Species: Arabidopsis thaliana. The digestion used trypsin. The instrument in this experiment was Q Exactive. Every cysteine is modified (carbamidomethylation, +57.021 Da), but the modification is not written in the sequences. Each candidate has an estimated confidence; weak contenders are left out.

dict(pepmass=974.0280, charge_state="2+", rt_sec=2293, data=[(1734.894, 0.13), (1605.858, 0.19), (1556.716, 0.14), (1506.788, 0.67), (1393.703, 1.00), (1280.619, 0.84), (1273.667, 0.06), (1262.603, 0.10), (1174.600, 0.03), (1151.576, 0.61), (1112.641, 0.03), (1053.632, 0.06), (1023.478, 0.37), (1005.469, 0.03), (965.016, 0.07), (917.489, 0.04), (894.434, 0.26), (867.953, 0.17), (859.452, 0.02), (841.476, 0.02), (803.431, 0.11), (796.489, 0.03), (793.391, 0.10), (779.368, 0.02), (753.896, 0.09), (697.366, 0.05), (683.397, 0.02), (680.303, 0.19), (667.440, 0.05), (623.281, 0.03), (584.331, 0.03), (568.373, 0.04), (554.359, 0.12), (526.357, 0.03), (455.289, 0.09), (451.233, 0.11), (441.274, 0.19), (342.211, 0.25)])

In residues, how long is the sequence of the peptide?
It contains 17 residues.

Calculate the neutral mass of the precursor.
1946.041 Da [(m/z − 1.00728) × 2].

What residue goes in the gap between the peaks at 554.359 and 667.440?
The gap is 113.081, which matches leucine or isoleucine (L/I), residue mass 113.084.

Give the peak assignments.
451.233 -> y3 +EFR, 623.281 -> y5 +GD, 680.303 -> y6 +G, 793.391 -> y7 +I, 894.434 -> y8 +T, 1023.478 -> y9 +E, 1151.576 -> y10 +K, 1280.619 -> y11 +E, 1393.703 -> y12 +L, 1506.788 -> y13 +L, 753.896 -> y13²⁺, 1605.858 -> y14 +V, 803.431 -> y14²⁺, 1734.894 -> y15 +E, 867.953 -> y15²⁺, 917.489 -> y16²⁺ +V, 441.274 -> b4, 554.359 -> b5 +L, 667.440 -> b6 +L, 796.489 -> b7 +E, 1053.632 -> b9 +KE, 1005.469 -> y9-H2O, 1262.603 -> y11-H2O, 965.016 -> precursor-H2O²⁺, 455.289 -> int(EVLL)

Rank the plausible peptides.
LVEVLLEKETIGGDEFR
Confidence: 0.99

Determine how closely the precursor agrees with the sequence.
The deviation from the calculated m/z of 974.0253 is +2.8 ppm.

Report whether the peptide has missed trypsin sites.
Uncut after K8; total 1.

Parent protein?
ATP-dependent zinc metalloprotease FTSH 2, chloroplastic (FTSH2, O80860), residues 647 to 663 (shared; other genes: 3).

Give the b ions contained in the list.
b4, b5, b6, b7 and b9.